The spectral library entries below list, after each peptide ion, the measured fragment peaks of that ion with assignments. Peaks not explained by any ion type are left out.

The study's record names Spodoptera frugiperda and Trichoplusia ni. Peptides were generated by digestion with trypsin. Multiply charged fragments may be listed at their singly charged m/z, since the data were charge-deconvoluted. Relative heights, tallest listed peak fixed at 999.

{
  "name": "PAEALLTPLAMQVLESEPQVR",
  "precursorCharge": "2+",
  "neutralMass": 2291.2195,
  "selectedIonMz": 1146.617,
  "mz_array": [141.102,169.097,175.119,183.149,185.128,197.129,201.087,211.143,215.139,226.119,227.103,243.133,270.145,272.124,282.181,298.140,314.170,325.187,369.176,385.207,399.260,454.267,464.248,482.262,499.298,567.352,595.347,628.344,640.348,678.385,696.394,715.375,844.411,957.501,1056.566,1184.628,1315.663,1386.702,1499.786,1578.820,1596.840,1697.889,1810.973,1924.059],
  "intensity_array": [85,239,90,38,25,21,66,34,25,24,28,32,36,55,43,376,52,22,511,18,25,182,46,340,236,99,109,25,25,77,51,103,51,84,51,63,114,102,38,22,999,287,146,31],
  "annotation": ["a2","b2","y1","internal PL-28","internal AL","internal LT-18","internal AE","internal PL","internal LT","internal PQ","internal EP","internal LE","a3","internal AEA","internal PLA","b3","internal EAL","internal PQV","b4","internal AEAL","internal ALLT","a5","b5-18","b5","y4","a6","b6","y5","internal PLAMQV","b7-18","b7","y6","y7","y8","y9","y10","y11","y12","y13","y14-18","y14","y15","y16","y17"]
}
Probability correct: 99%

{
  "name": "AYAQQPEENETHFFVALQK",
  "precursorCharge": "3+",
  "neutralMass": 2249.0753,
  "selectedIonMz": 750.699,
  "mz_array": [110.072,120.081,129.102,130.087,136.076,147.113,207.113,235.108,257.161,258.145,275.171,306.145,328.162,356.148,363.166,388.255,434.205,459.296,705.432,852.501,989.563,1090.609,1462.739,1688.828,1798.861],
  "intensity_array": [317,802,475,281,900,478,999,747,161,305,174,189,89,77,75,120,89,180,73,126,85,75,126,404,129],
  "annotation": ["imm. H","imm. F","y1-18","y1-17","imm. Y","y1","a2","b2","y2-18","y2-17","y2","b3","internal AQQ","internal PEE","internal YAQ","y3","b4","y4","y6","y7","y8","y9","y12","y14","y15-18"]
}
Probability correct: 99%